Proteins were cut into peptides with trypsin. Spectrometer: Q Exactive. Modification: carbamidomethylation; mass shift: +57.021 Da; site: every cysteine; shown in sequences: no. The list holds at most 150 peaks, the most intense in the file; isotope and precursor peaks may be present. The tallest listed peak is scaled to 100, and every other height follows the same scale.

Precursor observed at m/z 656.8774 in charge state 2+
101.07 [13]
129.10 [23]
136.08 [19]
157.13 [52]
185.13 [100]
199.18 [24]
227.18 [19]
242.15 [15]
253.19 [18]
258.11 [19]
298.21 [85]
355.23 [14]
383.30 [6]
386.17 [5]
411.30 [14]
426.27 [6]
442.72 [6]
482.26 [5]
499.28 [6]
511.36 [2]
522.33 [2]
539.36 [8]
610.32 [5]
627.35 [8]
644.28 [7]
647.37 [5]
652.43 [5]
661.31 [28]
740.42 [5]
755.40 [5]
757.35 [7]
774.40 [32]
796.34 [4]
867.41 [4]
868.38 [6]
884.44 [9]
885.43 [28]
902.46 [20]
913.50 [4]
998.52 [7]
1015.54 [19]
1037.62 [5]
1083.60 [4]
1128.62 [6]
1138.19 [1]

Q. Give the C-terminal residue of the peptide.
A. Glutamate (E).

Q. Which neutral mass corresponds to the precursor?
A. Multiplying (m/z − 1.00728) by 2 gives a neutral mass of 1311.740 Da.

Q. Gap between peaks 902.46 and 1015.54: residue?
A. The gap is 113.08, which matches leucine or isoleucine (L/I), residue mass 113.08.

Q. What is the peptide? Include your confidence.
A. ALLLQLKEQQE
Confidence: confident, 99%

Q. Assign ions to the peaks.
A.
m/z 101.07: Imm-Q
m/z 157.13: a2
m/z 185.13: b2
m/z 199.18: int. LL-CO
m/z 227.18: int. LL
m/z 242.15: int. LQ
m/z 258.11: y2-H2O
m/z 298.21: b3
m/z 355.23: int. LLQ
m/z 383.30: a4
m/z 386.17: y3-H2O
m/z 411.30: b4
m/z 442.72: y7-H2O++
m/z 499.28: int. QLKE
m/z 511.36: a5
m/z 522.33: b5-NH3
m/z 539.36: b5
m/z 644.28: y5-NH3
m/z 652.43: b6
m/z 661.31: y5
m/z 774.40: y6
m/z 884.44: y7-H2O
m/z 885.43: y7-NH3
m/z 902.46: y7
m/z 998.52: y8-NH3
m/z 1015.54: y8
m/z 1037.62: b9
m/z 1128.62: y9

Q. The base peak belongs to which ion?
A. It is b2 at m/z 185.13: the first 2 residues (AL), charge 1+.